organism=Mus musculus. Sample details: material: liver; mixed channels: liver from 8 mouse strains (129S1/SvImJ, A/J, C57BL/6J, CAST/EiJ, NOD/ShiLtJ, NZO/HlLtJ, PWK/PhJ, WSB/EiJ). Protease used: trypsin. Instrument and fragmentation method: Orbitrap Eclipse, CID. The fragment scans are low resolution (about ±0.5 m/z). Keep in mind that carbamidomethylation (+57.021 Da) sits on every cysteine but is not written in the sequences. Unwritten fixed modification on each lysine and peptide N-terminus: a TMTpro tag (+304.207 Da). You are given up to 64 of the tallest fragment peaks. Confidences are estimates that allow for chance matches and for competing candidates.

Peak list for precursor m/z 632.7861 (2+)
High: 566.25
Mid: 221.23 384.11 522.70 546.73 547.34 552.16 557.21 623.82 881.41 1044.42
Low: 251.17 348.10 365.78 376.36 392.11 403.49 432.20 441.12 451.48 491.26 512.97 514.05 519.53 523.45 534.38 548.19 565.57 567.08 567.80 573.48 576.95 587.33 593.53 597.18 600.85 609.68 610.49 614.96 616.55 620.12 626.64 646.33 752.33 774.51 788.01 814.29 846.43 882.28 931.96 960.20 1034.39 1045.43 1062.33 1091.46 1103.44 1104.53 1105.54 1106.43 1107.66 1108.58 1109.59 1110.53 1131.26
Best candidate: ADNFEYSD
Reliability: firm, 99%
Modifications: only the fixed ones
Elemental formula: C49[13C]7H78N10[15N]2O21
Calculated mass: 1263.5580 Da
Error: -0.3 ppm
Intensity explained: 35%
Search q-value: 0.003
From protein: Phosphoglucomutase-1 (Pgm1, Q9D0F9)
Protein positions: 471-478
Taxon: Mus musculus
Peptide ends: one end was not made by the enzyme
Stretches of unproven order: A1-D2, N3-F4, S7-D8
Annotation: 221.23 = y2; 384.11 = y3; 491.26 = b2; 752.33 = b4; 881.41 = b5; 1044.42 = b6; 623.82 = precursor-H2O++; 882.28 = b5 iso1; 1045.43 = b6 iso1